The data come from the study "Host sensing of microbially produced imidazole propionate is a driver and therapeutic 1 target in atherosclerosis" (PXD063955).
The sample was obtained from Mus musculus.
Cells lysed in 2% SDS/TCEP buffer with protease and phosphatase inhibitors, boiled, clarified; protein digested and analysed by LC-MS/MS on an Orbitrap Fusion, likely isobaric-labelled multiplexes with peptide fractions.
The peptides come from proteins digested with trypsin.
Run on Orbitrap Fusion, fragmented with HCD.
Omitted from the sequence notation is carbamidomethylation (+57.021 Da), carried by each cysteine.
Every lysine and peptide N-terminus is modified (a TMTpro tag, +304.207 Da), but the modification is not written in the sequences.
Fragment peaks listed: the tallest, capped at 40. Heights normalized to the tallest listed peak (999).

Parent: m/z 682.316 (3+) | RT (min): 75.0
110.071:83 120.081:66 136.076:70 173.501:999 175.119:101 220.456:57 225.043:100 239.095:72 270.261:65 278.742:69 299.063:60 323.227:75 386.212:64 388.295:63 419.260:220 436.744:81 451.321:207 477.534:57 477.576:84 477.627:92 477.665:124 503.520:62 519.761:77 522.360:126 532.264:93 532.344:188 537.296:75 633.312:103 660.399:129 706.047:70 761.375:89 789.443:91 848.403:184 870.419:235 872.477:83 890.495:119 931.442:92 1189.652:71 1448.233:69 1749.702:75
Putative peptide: NIQETCM(ox)SQTGWNR (fairly confident)
Chemical formula: C77[13C]7H134N24[15N]2O29S2
Explained intensity: 31%
Bond coverage: 10 of 13
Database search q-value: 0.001
From protein: Glucose-6-phosphate 1-dehydrogenase X (G6pdx, Q00612)
Position in protein: 153-166
Protein's organism: Mus musculus
Precursor neutral mass: 2043.926 Da
Ions assigned: 175.119 (y1); 419.260 (b1); 532.264 (y4); 532.344 (b2); 633.312 (y5); 660.399 (b3); 761.375 (y6); 789.443 (b4); 848.403 (y7); 872.477 (b5-H2O); 890.495 (b5); 931.442 (y8-CH4SO)